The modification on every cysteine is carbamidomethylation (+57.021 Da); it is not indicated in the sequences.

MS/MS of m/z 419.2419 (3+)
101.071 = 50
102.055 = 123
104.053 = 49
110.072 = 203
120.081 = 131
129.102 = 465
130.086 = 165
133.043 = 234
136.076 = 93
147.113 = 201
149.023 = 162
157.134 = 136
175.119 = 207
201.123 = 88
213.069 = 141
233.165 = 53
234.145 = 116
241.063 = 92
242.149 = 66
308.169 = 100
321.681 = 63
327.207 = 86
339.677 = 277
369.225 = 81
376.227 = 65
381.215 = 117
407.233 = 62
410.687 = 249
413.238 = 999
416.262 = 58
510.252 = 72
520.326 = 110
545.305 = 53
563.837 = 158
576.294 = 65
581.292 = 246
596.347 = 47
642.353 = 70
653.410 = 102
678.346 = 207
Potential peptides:
* ESIRKPEQLR, 0.99
Formula: C53H94N18O17 | Backbone bonds with an ion: 6 of 9 | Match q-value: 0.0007 | Protein: NADH-cytochrome b5 reductase (NEMVEDRAFT_v1g167869, A7S8X8) | Residues the ladder does not order: I3-K5, Q8-L9
Peak identities:
immonium Q 101.071
a1 102.055
y1 175.119
y5++ 321.681
y9+++ 376.227
precursor-H2O+++ 413.238
y3 416.262
y8++ 520.326
y4 545.305
y9++ 563.837
b5-H2O 596.347
y5 642.353

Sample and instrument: Sample: Nematostella vectensis. Protease: trypsin. Spectra from Q Exactive, fragmentation method HCD.